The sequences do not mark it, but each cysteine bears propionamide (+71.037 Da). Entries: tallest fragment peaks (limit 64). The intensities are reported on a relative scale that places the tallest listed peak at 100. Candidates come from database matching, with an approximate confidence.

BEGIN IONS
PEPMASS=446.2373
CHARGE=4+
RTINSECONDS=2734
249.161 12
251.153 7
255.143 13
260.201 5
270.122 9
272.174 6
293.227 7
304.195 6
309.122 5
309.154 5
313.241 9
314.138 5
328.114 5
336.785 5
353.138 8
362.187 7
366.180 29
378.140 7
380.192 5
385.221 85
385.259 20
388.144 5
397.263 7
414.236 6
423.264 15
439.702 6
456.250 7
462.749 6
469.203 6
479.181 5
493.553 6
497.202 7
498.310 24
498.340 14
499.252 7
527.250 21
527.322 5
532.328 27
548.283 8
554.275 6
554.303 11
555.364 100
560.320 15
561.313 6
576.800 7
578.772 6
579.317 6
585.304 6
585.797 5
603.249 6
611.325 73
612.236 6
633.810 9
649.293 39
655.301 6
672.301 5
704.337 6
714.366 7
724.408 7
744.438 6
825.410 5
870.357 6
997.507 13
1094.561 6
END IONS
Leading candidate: RIDLDTEEHIYHLK
Certainty: almost certain
Modifications: none
Calculated monoisotopic mass: 1780.9108 Da
Explained intensity: 23%
Measured neutral mass: 1780.920 Da
Order taken from the database: R1-D3, E7-I10, L13-K14
Peaks accounted for: 260.201 [y2], 362.187 [internal EHI-H2O], 380.192 [internal EHI], 385.221 [b3], 397.263 [y3], 497.202 [internal TEEH], 498.310 [b4], 560.320 [y4], 576.800 [y9-NH3 2+], 585.304 [y9 2+], 633.810 [y10-H2O 2+], 714.366 [b6], 825.410 [b7-H2O]
Further peaks fit a co-eluting peptide: LHDPEGMGIIPR, charge 3, m/z 445.57; its peaks: 251.153 [b2], 272.174 [y2], 366.180 [b3], 385.259 [y3], 498.340 [y4], 555.364 [y5], 649.293 [b6]

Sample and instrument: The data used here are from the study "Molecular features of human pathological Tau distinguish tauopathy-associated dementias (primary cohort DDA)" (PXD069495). Sample species: Homo sapiens. Experimental condition: material: cerebral cortex; clinical group: chronic traumatic encephalopathy; extract: sarkosyl-insoluble fraction. Protease used: trypsin. Mass spectrometer: timsTOF Pro.